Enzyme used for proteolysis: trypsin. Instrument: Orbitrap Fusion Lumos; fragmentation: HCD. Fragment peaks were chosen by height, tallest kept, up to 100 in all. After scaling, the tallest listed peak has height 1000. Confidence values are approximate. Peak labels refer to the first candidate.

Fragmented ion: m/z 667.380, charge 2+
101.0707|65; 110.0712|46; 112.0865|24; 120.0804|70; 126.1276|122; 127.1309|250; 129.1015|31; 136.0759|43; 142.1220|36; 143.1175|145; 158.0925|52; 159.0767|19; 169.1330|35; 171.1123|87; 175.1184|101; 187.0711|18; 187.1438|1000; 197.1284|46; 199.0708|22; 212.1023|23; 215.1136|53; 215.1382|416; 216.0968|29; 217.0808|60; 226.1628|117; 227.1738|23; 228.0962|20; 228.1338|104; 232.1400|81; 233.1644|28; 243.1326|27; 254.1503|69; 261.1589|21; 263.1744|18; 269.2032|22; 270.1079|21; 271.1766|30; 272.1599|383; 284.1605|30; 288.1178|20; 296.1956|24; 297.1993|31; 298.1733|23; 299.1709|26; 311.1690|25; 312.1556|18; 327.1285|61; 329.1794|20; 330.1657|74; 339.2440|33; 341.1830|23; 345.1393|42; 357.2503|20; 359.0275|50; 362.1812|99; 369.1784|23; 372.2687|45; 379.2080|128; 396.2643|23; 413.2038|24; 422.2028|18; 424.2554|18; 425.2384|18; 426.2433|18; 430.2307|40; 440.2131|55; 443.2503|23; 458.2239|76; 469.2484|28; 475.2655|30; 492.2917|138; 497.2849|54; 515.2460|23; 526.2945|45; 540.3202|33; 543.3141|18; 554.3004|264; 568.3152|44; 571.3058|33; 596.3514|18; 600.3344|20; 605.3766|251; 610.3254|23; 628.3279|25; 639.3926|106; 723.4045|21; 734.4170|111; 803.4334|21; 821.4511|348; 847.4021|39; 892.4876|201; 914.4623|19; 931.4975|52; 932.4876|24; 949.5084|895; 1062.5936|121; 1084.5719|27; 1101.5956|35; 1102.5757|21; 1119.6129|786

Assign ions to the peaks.
y1 at 175.1184, y2 at 232.1400, y3 at 379.2080, y4 at 492.2917, y5 at 605.3766, y6 at 734.4170, y7 at 821.4511, y8 at 892.4876, y9 at 949.5084, y10 at 1062.5936, y11 at 1119.6129, b2 at 215.1382, b3 at 272.1599, b7 at 600.3344, y1-NH3 at 158.0925, y2-NH3 at 215.1136, y3-NH3 at 362.1812, y7-H2O at 803.4334, y9-H2O at 931.4975, y9-NH3 at 932.4876, y11-H2O at 1101.5956, b2-H2O at 197.1284, b3-H2O at 254.1503, b5-H2O at 424.2554, a2 at 187.1438, internal LG-CO at 143.1175, internal AS at 159.0767, internal LG at 171.1123, internal SE-H2O at 199.0708, internal GAS at 216.0968, internal SE at 217.0808, internal LL at 227.1738, internal GLG at 228.1338, internal LF-CO at 233.1644, internal EL at 243.1326, internal LF at 261.1589, internal ASE-H2O at 270.1079, internal ASE at 288.1178, internal GLGA at 299.1709, internal SEL-H2O at 312.1556, internal LGAS at 329.1794, internal SEL at 330.1657, internal GASE at 345.1393, internal SELL at 443.2503, imm. R-NH3 at 112.0865, imm. F at 120.0804

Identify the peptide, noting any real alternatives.
TLGLGASELLFGR (0.99)

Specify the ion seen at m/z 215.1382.
m/z 215.1382 represents b2, namely the first 2 residues (TL), charge 1+.

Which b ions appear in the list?
b2, b3 and b7.

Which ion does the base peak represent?
m/z: 187.1438 | Ion: a2 | Description: the first 2 residues (TL), charge 1+, minus CO

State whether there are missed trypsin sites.
None.